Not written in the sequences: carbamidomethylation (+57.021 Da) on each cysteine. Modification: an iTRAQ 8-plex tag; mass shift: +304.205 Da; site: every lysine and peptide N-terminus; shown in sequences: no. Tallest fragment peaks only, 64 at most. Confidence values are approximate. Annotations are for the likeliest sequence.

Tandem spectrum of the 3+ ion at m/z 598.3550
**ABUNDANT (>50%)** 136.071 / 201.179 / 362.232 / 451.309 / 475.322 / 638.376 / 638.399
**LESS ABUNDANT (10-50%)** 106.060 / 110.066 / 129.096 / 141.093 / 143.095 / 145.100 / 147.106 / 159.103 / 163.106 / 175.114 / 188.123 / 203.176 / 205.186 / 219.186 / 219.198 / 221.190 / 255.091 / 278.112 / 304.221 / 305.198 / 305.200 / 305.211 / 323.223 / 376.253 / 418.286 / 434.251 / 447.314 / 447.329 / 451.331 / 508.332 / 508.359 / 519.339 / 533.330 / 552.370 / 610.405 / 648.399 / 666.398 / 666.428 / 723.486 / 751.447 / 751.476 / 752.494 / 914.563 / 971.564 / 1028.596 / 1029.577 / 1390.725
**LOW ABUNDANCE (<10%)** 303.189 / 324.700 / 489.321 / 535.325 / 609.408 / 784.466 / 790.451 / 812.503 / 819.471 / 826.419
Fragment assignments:
y1 +K	451.309
y2 +G	508.332
y3(2+) +T	305.198
y4 +G	666.398
b1 +G	362.232
b2 +L	475.322
b3 +Y	638.376
b4 +L	751.476
b6 +YG	971.564
y4-18	648.399
y4-18(2+)	324.700
a2	447.329
YGG internal	278.112
cleaved tag	305.211
Candidates: {"GLYLYGGVGTGK": "99%"}
Monoisotopic mass: 1792.0344 Da; Precursor mass error: +4.9 ppm; Explained intensity: 30%; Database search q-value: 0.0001; Precursor neutral mass: 1792.043 Da; Residues whose order the peaks leave open: Y5-G6, G7-V8

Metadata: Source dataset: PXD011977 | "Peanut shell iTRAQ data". Organism(s): Arachis hypogaea. Proteomic identification and quantitation of peanut shells under different treatment conditions. Samples were iTRAQ-labelled, pooled into two multiplexed sets, and each set was separated into high-pH reversed-phase fractions analysed by LC-MS/MS. Experimental condition: run type: fraction series; material: shell; extract: high-pH reversed-phase peptide fraction; itraq channels: mixed treatment conditions. Proteins were subjected to digestion with trypsin. Acquisition was done on TripleTOF 5600.